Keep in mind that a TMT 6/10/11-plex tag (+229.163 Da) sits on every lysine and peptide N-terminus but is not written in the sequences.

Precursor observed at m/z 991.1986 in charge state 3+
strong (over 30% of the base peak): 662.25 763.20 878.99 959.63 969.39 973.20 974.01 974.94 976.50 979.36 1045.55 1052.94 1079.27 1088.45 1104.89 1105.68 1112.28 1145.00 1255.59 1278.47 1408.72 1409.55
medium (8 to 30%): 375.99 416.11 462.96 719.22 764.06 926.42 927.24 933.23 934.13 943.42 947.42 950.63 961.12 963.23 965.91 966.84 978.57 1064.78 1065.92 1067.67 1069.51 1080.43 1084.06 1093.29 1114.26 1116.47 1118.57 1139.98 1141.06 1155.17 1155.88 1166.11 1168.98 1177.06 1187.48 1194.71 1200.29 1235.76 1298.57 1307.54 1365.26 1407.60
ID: GEFVTPLLETVSSFRPNEFESK
Probability correct: 0.99
Theoretical neutral mass: 2970.5744 Da; Precursor error: -0.2 ppm; Matched intensity: 35%; Backbone bonds with an ion: 10 of 21; Protein: Breast cancer anti-estrogen resistance protein 3 (BCAR3, O75815); Protein positions: 502-523; Protein's organism: Homo sapiens
Peaks accounted for: 375.99 = y1, 416.11 = b2, 462.96 = y2, 662.25 = b4, 763.20 = b5, 764.06 = b5 iso1, 878.99 = y13++, 943.42 = y14++, 947.42 = b15++, 973.20 = b7, 974.01 = b7 iso1, 1052.94 = b17++, 1079.27 = y7, 1080.43 = y7 iso1, 1104.89 = y17++, 1155.88 = y18++, 1255.59 = b20++, 1278.47 = y20++, 1298.57 = b21++ or b10-H2O

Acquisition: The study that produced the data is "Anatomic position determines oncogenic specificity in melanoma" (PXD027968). The sample material stems from Homo sapiens. Experimental condition: strain: WM3918; material: melanoma cells; genotype: CRKL overexpression; extract: anti-V5 immunoprecipitation; multiplexed groups: V5-tagged CRKL bait (6 replicates) and untagged CRKL control (5 replicates). Protease for the digest: trypsin. Fragment spectra were generated by CID and measured on Orbitrap Fusion Lumos. Low-resolution MS/MS; allow 0.5 m/z on fragment masses.